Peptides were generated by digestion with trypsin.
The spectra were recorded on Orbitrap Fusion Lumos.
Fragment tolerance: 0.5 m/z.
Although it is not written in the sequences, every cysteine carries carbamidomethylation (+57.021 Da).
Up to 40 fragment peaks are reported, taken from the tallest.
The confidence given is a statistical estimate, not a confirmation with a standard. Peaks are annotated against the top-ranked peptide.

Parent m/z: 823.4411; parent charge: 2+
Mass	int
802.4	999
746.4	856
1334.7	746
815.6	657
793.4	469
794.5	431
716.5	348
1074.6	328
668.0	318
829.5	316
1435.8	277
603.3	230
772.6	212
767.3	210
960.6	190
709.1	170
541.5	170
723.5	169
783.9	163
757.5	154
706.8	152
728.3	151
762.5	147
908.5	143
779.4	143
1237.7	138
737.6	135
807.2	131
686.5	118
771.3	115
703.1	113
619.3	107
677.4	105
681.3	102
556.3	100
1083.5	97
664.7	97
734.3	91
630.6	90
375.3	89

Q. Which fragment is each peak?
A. 603.3 y5, 716.5 y6, 829.5 y7, 960.6 y8, 1074.6 y9, 1237.7 y10, 619.3 y10^2, 1334.7 y11, 668.0 y11^2, 1435.8 y12, 767.3 y13^2, 686.5 b6

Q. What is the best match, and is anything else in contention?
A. IPTPYNMIISVNQR
Probability correct: 99%

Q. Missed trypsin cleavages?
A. No missed cleavages.

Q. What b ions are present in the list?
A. b6.

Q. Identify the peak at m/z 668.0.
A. m/z 668.0 is assigned as y11^2, that is, the last 11 residues (PYNMIISVNQR), charge 2+.

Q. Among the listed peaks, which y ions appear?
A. y5, y6, y7, y8, y9, y10, y11, y12 and y13.